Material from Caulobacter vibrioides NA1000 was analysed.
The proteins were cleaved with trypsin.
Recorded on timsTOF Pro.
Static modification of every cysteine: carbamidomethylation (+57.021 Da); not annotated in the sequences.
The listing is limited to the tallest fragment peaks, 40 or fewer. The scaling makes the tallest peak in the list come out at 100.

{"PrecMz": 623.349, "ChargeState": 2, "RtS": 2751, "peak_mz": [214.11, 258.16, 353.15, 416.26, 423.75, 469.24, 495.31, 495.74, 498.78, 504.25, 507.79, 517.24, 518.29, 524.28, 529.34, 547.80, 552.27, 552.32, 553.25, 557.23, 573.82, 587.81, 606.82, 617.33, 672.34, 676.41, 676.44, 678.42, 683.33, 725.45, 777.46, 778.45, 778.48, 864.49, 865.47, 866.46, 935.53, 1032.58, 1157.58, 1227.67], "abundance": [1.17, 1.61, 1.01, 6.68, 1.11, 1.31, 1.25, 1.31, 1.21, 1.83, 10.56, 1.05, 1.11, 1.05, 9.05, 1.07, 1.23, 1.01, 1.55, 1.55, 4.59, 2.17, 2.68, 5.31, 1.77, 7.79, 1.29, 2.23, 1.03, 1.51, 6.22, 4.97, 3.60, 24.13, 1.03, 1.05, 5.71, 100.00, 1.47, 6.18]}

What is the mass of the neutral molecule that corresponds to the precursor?
It comes to 1244.683 Da, via (m/z − 1.00728) × 2.

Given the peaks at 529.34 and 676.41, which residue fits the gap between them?
Difference 147.07, in line with phenylalanine (F) (residue mass 147.07).

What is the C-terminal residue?
Arginine, symbol R.

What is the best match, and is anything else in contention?
VNPASTFLGLAR
Estimated confidence: high

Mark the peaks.
1032.58 -> y10, 864.49 -> y8, 507.79 -> y10-H2O(2+), 529.34 -> y5, 676.41 -> y6, 416.26 -> y4, 777.46 -> y7, 935.53 -> y9, 617.33 -> int(PASTFL), 573.82 -> y11(2+), 553.25 -> b6-NH3, 469.24 -> b5, 552.27 -> b6-H2O, 423.75 -> y8-H2O(2+)

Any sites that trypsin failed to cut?
No missed sites.

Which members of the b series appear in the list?
b5.

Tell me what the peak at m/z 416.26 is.
The ion at m/z 416.26 is y4, corresponding to the last 4 residues (GLAR), charge 1+.